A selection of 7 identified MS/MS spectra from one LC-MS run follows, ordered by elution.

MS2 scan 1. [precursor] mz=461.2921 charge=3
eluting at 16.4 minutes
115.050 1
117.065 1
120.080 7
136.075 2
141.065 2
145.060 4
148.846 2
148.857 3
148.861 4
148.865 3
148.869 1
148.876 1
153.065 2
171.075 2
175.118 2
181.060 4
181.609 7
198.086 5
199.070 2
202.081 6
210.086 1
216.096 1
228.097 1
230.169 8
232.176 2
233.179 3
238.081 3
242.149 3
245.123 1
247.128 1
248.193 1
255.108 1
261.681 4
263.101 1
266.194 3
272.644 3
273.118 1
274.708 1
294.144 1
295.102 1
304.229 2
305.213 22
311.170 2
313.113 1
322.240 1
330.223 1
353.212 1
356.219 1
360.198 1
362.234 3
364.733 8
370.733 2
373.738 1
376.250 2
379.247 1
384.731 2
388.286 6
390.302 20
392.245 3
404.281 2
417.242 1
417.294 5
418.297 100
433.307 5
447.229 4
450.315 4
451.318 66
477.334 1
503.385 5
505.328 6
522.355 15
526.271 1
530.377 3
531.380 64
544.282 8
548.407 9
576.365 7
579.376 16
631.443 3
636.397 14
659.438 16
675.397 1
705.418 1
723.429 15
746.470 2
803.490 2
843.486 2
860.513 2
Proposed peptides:
1. [+304.2071]-LLQSGGAK[+304.2071] (confident)
Chemical formula: C49[13C]14H110N12[15N]4O17; Theoretical neutral mass: 1380.8586 Da; Error: -3.0 ppm; Taxon: Homo sapiens; Residues whose order the peaks leave open: none
Annotated peaks: y1 451.32, y2 522.36, y2²⁺ 261.68, y3 579.38, y4 636.40, y5 723.43, b1 418.30, b2 531.38, b3 659.44, b4 746.47, b5 803.49, b6 860.51, y1-H2O 433.31, y2-NH3 505.33, y5-H2O 705.42, y5-H2O²⁺ 353.21, y6-H2O²⁺ 417.24, b6-NH3 843.49, a1 390.30, a2 503.39, a3 631.44, internal GG 115.05, internal SG-CO 117.07, internal SG 145.06, internal QS-H2O 198.09, internal SGG 202.08, internal QS 216.10, internal LQ 242.15, internal QSG-H2O 255.11, internal QSG 273.12, intact tag 305.21

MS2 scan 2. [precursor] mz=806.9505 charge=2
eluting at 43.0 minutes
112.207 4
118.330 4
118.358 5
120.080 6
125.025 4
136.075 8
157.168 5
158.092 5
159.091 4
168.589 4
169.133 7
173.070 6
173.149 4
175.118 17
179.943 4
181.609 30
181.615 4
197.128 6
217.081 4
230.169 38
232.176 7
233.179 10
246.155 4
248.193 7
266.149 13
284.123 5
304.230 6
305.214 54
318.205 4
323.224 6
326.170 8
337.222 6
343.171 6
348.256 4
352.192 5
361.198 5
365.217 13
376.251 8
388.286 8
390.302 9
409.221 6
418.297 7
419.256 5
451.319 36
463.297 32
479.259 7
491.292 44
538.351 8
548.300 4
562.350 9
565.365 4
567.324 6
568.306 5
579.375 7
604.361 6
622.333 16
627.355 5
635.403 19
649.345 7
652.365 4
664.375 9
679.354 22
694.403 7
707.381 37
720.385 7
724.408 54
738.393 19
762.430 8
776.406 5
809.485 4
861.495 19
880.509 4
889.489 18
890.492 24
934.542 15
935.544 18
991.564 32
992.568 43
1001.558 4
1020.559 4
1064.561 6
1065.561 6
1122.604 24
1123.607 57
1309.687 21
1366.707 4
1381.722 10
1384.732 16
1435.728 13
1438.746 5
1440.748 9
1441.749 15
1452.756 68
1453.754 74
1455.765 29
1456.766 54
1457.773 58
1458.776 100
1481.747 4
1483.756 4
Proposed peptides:
1. [+304.2071]-WMGPIPPAVNAR (confident)
Chemical formula: C68[13C]7H118N18[15N]2O17S; Theoretical neutral mass: 1611.8880 Da; Error: -1.0 ppm; Taxon: Homo sapiens; Residues whose order the peaks leave open: P7-N10
Annotated peaks: y1 175.12, y2 246.16, y6 627.36, y7 724.41, y9 934.54, y10 991.56, y11 1122.60, b1 491.29, b2 622.33, b3 679.35, b4 776.41, b5 889.49, y1-NH3 158.09, y3-NH3 343.17, y7-NH3 707.38, a1 463.30, a5 861.50, internal PPA 266.15, internal GPIP 365.22, internal PPAVN 479.26, imm W 159.09, intact tag 305.21

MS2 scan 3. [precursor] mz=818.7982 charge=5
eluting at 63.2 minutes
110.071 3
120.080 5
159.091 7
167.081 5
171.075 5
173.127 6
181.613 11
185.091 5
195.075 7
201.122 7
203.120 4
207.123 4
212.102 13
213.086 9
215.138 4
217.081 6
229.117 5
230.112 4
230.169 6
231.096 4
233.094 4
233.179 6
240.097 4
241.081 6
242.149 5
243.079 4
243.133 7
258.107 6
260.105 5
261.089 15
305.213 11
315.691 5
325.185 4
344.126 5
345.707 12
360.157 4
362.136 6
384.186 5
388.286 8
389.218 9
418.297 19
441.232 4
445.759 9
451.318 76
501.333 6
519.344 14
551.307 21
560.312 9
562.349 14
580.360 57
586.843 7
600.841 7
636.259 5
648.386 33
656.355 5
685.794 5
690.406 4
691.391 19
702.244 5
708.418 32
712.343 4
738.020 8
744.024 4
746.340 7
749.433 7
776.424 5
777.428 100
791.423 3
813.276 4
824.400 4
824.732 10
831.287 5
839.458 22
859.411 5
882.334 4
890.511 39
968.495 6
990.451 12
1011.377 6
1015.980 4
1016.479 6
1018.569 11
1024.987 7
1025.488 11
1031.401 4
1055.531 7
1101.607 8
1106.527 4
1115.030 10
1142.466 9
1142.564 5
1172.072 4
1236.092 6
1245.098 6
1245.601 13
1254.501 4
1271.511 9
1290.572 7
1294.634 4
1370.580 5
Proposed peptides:
1. [+304.2071]-LTEELQTVENGYHDNPTLEVMETSSEMQEK[+304.2071] (probable)
Chemical formula: C161[13C]14H279N39[15N]4O64S2; Theoretical neutral mass: 4088.9692 Da; Error: -3.6 ppm; Taxon: Homo sapiens; Residues whose order the peaks leave open: T7-T23
Annotated peaks: y1 451.32, y2 580.36, y3 708.42, y4 839.46, y5 968.50, y6 1055.53, y7 1142.56, b1 418.30, b2 519.34, b3 648.39, b4 777.43, b5 890.51, b6 1018.57, y2-H2O 562.35, y3-H2O 690.41, y3-NH3 691.39, y3-H2O²⁺ 345.71, b2-H2O 501.33, b7-H2O 1101.61, b15-NH3²⁺ 1015.98, b17-NH3²⁺ 1115.03, b19-NH3²⁺ 1236.09, a4 749.43, internal TV-CO 173.13, internal TV 201.12, internal NP 212.10, internal TE-H2O 213.09, internal TL 215.14, internal SE 217.08, internal VE 229.12, internal QT 230.11, internal TE 231.10, internal ME-CO 233.09, internal QE-H2O 240.10, internal LQ 242.15, internal ME-H2O 243.08, internal EL 243.13, internal QE 258.11, internal MQ 260.11, internal ME 261.09, internal MET-H2O 344.13, internal EVM 360.16, internal MET 362.14, internal PTLE 441.23, imm H 110.07, intact tag 305.21, b15-NH3²⁺ M+1 1016.48

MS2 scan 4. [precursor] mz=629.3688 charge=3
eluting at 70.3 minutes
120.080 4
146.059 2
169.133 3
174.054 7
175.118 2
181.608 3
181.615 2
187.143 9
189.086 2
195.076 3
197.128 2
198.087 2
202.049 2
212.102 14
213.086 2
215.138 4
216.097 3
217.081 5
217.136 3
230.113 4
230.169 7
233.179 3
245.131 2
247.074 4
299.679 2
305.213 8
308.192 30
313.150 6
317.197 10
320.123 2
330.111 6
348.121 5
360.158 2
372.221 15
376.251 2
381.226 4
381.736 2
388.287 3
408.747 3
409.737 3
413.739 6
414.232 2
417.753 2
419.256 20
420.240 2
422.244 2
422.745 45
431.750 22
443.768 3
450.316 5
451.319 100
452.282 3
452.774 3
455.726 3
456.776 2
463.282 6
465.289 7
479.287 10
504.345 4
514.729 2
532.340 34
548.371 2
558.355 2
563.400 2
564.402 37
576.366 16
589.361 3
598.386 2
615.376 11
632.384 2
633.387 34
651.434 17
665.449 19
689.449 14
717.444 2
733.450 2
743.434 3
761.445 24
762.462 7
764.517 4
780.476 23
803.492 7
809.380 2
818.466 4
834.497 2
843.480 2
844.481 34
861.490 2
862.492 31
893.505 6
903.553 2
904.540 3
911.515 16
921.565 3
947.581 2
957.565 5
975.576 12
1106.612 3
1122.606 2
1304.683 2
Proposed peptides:
1. [+304.2071]-NITQTLMDTLK[+304.2071] (confident)
Chemical formula: C70[13C]14H146N16[15N]4O25S; Theoretical neutral mass: 1885.0840 Da; Error: +0.3 ppm; Taxon: Homo sapiens; Residues whose order the peaks leave open: none
Annotated peaks: y1 451.32, y2 564.40, y3 665.45, y4 780.48, y5 911.52, b1 419.26, b2 532.34, b3 633.39, b4 761.45, b5 862.49, b6 975.58, b7 1106.61, y4-H2O 762.46, y4-H2O²⁺ 381.74, y5-H2O 893.51, b3-H2O 615.38, b4-H2O 743.43, b5-H2O 844.48, b6-H2O 957.57, b9-H2O 1304.68, a2 504.35, a4 733.45, a5 834.50, a6 947.58, internal IT-CO 187.14, internal DT-CO 189.09, internal IT-H2O 197.13, internal TQ-H2O 212.10, internal IT 215.14, internal DT 217.08, internal LM-CO 217.14, internal TQ 230.11, internal LM 245.13, internal MD 247.07, internal MDT-H2O 330.11, internal MDT 348.12, internal LMD 360.16, intact tag 305.21

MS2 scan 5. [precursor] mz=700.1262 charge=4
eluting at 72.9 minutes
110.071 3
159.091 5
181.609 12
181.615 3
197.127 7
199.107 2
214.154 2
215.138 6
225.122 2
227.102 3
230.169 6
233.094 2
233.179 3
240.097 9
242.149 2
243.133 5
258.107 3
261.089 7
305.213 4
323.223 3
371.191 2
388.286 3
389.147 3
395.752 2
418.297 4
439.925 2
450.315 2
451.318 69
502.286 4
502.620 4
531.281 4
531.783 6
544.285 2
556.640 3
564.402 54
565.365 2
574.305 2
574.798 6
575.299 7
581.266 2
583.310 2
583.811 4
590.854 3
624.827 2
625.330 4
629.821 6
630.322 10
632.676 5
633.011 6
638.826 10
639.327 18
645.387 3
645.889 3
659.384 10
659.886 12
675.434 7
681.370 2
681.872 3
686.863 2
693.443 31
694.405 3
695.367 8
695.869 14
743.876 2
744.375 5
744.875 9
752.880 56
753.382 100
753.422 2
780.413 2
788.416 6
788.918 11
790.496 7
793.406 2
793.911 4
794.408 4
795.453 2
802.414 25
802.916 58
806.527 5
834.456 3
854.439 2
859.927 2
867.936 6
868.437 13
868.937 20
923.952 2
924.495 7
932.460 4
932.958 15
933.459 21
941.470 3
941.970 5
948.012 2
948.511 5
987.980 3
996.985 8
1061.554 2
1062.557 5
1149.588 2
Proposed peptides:
1. [+304.2071]-LFETEHSQLDVMEQLELK[+304.2071] (confident)
Chemical formula: C112[13C]14H203N25[15N]4O39S; Theoretical neutral mass: 2796.4865 Da; Error: -3.9 ppm; Taxon: Homo sapiens; Residues whose order the peaks leave open: none
Annotated peaks: y1 451.32, y2 564.40, y3 693.44, y4 806.53, y13³⁺ 625.33, b1 418.30, b2 565.37, b3 694.41, b4 795.45, b5 924.50, b6 1061.55, b6²⁺ 531.28, b7²⁺ 574.80, b8²⁺ 638.83, b9²⁺ 695.37, b10²⁺ 752.88, b11²⁺ 802.41, b12²⁺ 867.94, b13²⁺ 932.46, y3-H2O 675.43, b8-H2O²⁺ 629.82, b10-H2O²⁺ 743.88, b11-H2O²⁺ 793.41, b14-NH3²⁺ 987.98, prec-NH3⁴⁺ 695.87, internal QL-CO 214.15, internal LE-CO 215.14, internal LE-H2O 225.12, internal ME-CO 233.09, internal EQ-H2O 240.10, internal QL 242.15, internal LE 243.13, internal EQ 258.11, internal ME 261.09, internal EQL 371.19, internal MEQ 389.15, imm H 110.07, intact tag 305.21, b7²⁺ M+1 575.30, b8-H2O²⁺ M+1 630.32, b10²⁺ M+1 753.38, b11-H2O²⁺ M+1 793.91, b11-H2O²⁺ M+2 794.41

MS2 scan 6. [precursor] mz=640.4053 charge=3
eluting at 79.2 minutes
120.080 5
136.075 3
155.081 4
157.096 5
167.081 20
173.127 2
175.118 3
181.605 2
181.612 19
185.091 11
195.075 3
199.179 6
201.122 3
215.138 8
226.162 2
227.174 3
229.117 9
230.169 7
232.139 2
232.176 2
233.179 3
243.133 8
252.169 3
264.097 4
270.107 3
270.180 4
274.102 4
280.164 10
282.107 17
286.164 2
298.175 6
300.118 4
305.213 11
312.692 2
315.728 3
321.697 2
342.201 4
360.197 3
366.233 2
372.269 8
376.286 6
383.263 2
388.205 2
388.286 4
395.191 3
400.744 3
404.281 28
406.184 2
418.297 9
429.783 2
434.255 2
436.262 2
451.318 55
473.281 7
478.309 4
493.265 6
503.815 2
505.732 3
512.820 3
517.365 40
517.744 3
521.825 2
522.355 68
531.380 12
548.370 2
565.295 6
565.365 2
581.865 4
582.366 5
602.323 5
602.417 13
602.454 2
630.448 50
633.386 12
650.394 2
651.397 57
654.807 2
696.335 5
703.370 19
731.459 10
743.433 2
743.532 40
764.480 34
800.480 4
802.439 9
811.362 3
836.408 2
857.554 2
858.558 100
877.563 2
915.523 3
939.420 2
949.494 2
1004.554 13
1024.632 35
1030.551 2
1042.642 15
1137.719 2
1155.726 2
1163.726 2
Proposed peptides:
1. [+304.2071]-VILLDPSIIEAK[+304.2071] (confident)
Chemical formula: C77[13C]14H157N15[15N]4O24; Theoretical neutral mass: 1918.2000 Da; Error: -3.1 ppm; Taxon: Homo sapiens; Residues whose order the peaks leave open: P6-S7
Annotated peaks: y1 451.32, y1²⁺ 226.16, y2 522.36, y3 651.40, y4 764.48, y5 877.56, b1 404.28, b2 517.37, b3 630.45, b4 743.53, b5 858.56, b7 1042.64, b8 1155.73, y3-H2O 633.39, b7-H2O 1024.63, b8-H2O 1137.72, a1 376.29, a3 602.45, internal PS-CO 157.10, internal PS-H2O 167.08, internal SI-CO 173.13, internal PS 185.09, internal IL-CO 199.18, internal SI 201.12, internal IE-CO 215.14, internal IL 227.17, internal LD 229.12, internal IE 243.13, internal PSI-H2O 280.16, internal DPS-H2O 282.11, internal PSI 298.18, internal DPS 300.12, internal LLD 342.20, intact tag 305.21

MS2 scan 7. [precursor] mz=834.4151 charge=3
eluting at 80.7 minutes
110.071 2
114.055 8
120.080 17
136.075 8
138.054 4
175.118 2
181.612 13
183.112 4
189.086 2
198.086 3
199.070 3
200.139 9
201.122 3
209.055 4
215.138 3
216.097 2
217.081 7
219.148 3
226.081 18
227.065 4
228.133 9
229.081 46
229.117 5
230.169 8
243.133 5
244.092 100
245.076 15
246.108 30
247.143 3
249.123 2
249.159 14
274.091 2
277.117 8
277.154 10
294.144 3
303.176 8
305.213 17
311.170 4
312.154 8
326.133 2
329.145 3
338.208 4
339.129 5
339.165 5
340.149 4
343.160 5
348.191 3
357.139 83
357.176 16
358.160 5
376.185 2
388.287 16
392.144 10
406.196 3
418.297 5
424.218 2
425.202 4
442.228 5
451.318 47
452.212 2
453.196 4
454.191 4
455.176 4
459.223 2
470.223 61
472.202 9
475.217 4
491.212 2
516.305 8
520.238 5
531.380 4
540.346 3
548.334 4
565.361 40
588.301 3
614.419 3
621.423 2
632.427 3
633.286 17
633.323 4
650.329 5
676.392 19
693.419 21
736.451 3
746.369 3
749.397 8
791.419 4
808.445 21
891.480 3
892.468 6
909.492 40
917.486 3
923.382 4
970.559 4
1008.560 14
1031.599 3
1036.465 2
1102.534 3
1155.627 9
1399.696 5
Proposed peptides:
1. [+42.0106]-ADQLYLENIDEFVTDQNK[+304.2071] (confident)
Chemical formula: C104[13C]7H170N24[15N]2O39; Theoretical neutral mass: 2500.2294 Da; Error: -2.4 ppm; Taxon: Homo sapiens; Residues whose order the peaks leave open: E7-I9, D10-E11
Annotated peaks: y1 451.32, y2 565.36, y3 693.42, y4 808.45, y5 909.49, y6 1008.56, y7 1155.63, y9 1399.70, b1 114.06, b2 229.08, b3 357.14, b4 470.22, b5 633.29, b6 746.37, b9 1102.53, y2-NH3 548.33, y3-NH3 676.39, y4-NH3 791.42, y5-H2O 891.48, y5-NH3 892.47, b3-H2O 339.13, b4-H2O 452.21, b4-NH3 453.20, a3 329.15, a4 442.23, internal VT-H2O 183.11, internal TD-CO 189.09, internal TD-H2O 199.07, internal NI-CO 200.14, internal VT 201.12, internal LE-CO 215.14, internal DQ-CO 216.10, internal TD 217.08, internal FV-CO 219.15, internal DE-H2O 227.07, internal NI 228.13, internal ID 229.12, internal LE 243.13, internal DQ 244.09, internal DE 245.08, internal FV 247.14, internal EF-CO 249.12, internal LY-CO 249.16, internal EF 277.12, internal LY 277.15, internal IDE-H2O 340.15, internal NID 343.16, internal FVT 348.19, internal DQL 357.18, internal IDE 358.16, internal EFV 376.19, internal DEF 392.14, internal YLE 406.20, internal ENID 472.20, internal DEFV 491.21, internal DQLY 520.24, imm F 120.08, imm Y 136.08, intact tag 305.21

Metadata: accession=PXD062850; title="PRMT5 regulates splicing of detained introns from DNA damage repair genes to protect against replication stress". The sample was taken from Homo sapiens. The study asks why Merkel cell carcinoma cells are sensitive to PRMT5 inhibition. Cells were treated with a PRMT5 inhibitor for 4, 8 or 12 days and profiled by multiplexed TMT proteomics, alongside CRISPR screening and transcriptome analysis of detained intron splicing. Experimental condition: material: Merkel cell carcinoma cells. Proteolytic enzyme: trypsin. Mass spectrometer Orbitrap Eclipse, fragmentation HCD.